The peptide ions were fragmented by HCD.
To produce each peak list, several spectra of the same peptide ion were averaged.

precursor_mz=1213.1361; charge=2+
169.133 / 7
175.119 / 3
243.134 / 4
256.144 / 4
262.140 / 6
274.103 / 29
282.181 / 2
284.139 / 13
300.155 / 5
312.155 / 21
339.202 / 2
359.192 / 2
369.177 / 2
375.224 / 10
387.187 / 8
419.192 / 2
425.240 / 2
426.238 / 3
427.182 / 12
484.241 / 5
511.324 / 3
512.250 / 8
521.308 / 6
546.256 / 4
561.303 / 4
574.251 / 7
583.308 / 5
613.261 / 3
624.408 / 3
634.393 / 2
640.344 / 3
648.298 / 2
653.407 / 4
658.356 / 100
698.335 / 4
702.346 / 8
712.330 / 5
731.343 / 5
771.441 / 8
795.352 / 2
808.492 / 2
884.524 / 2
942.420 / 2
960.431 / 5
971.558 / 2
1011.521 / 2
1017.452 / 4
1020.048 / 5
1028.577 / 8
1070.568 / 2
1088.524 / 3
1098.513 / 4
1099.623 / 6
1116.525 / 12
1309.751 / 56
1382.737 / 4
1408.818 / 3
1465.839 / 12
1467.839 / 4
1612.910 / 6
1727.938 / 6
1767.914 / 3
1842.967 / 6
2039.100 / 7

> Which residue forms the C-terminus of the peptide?
Lysine, written K.

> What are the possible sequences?
#1 SGELPVDN(+0.98)FGVPLAGSLIPWIDK [very high]

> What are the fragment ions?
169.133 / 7 unassigned
175.119 / 3 unassigned
243.134 / 4 internal EL
256.144 / 4 internal PW-CO
262.140 / 6 y2
274.103 / 29 b3
282.181 / 2 internal PLA
284.139 / 13 internal PW
300.155 / 5 internal GEL
312.155 / 21 internal PVD
339.202 / 2 internal PLAG
359.192 / 2 a4
369.177 / 2 b4-H2O
375.224 / 10 y3
387.187 / 8 b4
419.192 / 2 internal N(+0.98)FGV
425.240 / 2 internal LPVD
426.238 / 3 internal PLAGS
427.182 / 12 internal PVDN(+0.98)
484.241 / 5 b5
511.324 / 3 unassigned
512.250 / 8 internal PWID
521.308 / 6 unassigned
546.256 / 4 unassigned
561.303 / 4 y4
574.251 / 7 internal PVDN(+0.98)F
583.308 / 5 b6
613.261 / 3 unassigned
624.408 / 3 unassigned
634.393 / 2 unassigned
640.344 / 3 y5-H2O
648.298 / 2 unassigned
653.407 / 4 unassigned
658.356 / 100 y5
698.335 / 4 b7
702.346 / 8 unassigned
712.330 / 5 unassigned
731.343 / 5 unassigned
771.441 / 8 y6
795.352 / 2 b8-H2O
808.492 / 2 unassigned
884.524 / 2 y7
942.420 / 2 b9-H2O
960.431 / 5 b9
971.558 / 2 y8
1011.521 / 2 unassigned
1017.452 / 4 b10
1020.048 / 5 y19++
1028.577 / 8 y9
1070.568 / 2 unassigned
1088.524 / 3 a11
1098.513 / 4 b11-H2O
1099.623 / 6 y10
1116.525 / 12 b11
1309.751 / 56 y12
1382.737 / 4 unassigned
1408.818 / 3 y13
1465.839 / 12 y14
1467.839 / 4 unassigned
1612.910 / 6 y15
1727.938 / 6 y16
1767.914 / 3 b18
1842.967 / 6 y17
2039.100 / 7 y19

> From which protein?
Aspartate-semialdehyde dehydrogenase (asd, P0A9Q9), residues 210 to 232.

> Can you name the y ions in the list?
y2, y3, y4, y5, y6, y7, y8, y9, y10, y12, y13, y14, y15, y16, y17 and y19.